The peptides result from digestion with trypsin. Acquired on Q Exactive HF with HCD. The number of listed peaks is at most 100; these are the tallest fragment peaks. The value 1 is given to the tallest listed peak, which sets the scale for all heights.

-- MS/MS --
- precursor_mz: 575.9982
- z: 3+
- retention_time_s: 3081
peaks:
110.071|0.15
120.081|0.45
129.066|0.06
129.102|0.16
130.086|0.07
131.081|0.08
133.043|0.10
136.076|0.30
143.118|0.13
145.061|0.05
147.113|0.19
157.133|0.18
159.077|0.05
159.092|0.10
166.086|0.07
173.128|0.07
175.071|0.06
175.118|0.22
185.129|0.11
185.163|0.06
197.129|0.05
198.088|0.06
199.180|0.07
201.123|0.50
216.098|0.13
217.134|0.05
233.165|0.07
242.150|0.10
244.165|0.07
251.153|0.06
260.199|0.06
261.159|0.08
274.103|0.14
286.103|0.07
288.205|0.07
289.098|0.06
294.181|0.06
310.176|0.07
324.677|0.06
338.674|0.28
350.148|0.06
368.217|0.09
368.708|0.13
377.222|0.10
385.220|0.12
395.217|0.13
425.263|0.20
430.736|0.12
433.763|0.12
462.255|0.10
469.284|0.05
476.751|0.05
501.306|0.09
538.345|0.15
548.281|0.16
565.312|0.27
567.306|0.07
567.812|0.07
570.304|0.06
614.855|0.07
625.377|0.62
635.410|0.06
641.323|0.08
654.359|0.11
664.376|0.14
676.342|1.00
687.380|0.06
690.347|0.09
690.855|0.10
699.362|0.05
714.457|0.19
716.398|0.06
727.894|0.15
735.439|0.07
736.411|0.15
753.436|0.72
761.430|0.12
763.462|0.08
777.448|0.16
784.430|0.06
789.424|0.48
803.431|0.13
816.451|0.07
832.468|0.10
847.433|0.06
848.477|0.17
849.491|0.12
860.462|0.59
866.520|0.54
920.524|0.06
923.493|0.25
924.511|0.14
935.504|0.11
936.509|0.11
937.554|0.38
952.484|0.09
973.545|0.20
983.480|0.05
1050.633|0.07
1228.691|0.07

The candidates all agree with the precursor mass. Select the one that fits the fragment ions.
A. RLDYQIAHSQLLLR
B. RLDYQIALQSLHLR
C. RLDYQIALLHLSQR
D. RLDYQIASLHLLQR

Result: B, RLDYQIALQSLHLR. Matching the b and y ions to the spectrum gives 15 for A, 21 for B, 17 for C and 14 for D.

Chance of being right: 0.99
Fragment assignments: imm(H) = 110.071, imm(Y) = 136.076, internal IA-CO = 157.133, internal SL-CO = 173.128, y1 = 175.118, internal IA = 185.129, internal QS-H2O = 198.088, internal SL = 201.123, internal QS = 216.098, internal QI = 242.150, y2 = 288.205, b5^2 = 338.674, y6-H2O^2 = 368.217, y6-NH3^2 = 368.708, y6^2 = 377.222, b3 = 385.220, b6^2 = 395.217, y3 = 425.263, b7^2 = 430.736, y7^2 = 433.763, y8^2 = 469.284, y4 = 538.345, b4 = 548.281, y5 = 625.377, b5 = 676.342, y6-NH3 = 736.411, y6 = 753.436, a6 = 761.430, b6 = 789.424, a7 = 832.468, y7-NH3 = 849.491, b7 = 860.462, y7 = 866.520, y8-NH3 = 920.524, y8 = 937.554, b8 = 973.545, y9 = 1050.633